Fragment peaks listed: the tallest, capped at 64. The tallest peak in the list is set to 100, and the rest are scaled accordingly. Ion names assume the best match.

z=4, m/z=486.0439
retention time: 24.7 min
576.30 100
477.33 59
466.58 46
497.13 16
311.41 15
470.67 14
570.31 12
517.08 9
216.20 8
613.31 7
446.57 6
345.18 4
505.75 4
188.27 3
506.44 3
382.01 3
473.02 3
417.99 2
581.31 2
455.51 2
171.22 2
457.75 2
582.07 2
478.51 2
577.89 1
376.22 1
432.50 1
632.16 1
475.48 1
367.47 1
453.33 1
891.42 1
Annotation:
417.99	y3++ +TK[TMT6plex]K[TMT6plex]
466.58	y4++ +P
517.08	y5++ +T
576.30	y11+++
216.20	b2+ +NT
505.75	b9++
570.31	y11-H2O+++
188.27	a2+
497.13	b9-H2O++ or b9-NH3++
What it could be:
  NTPRPITETPTK[TMT6plex]K[TMT6plex] (prob. 99%)
Mods: a TMT 6/10/11-plex tag on K12 and a TMT 6/10/11-plex tag on K13 | Elemental formula: C80[13C]8H151N21[15N]2O25 | Theoretical neutral mass: 1940.1461 Da | Error: +0.2 ppm | Intensity explained: 60% | Cleavages seen: 4 of 12 | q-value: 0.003 | From protein: Carboxysome shell protein (PCC_0910, A6YIN1) | Location: 68-80 | Precursor neutral mass: 1940.146 Da | Order not shown by the fragments: N1-T2, P3-E8, T11-K13

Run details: Species of origin: Paulinella chromatophora. Conditions of this sample: material: cells; channels: 10 differential centrifugation fractions plus whole cell lysate. Digestion was done with trypsin. Instrument: Orbitrap Fusion Lumos; fragmentation: CID. Fragment m/z values are accurate only to about 0.5.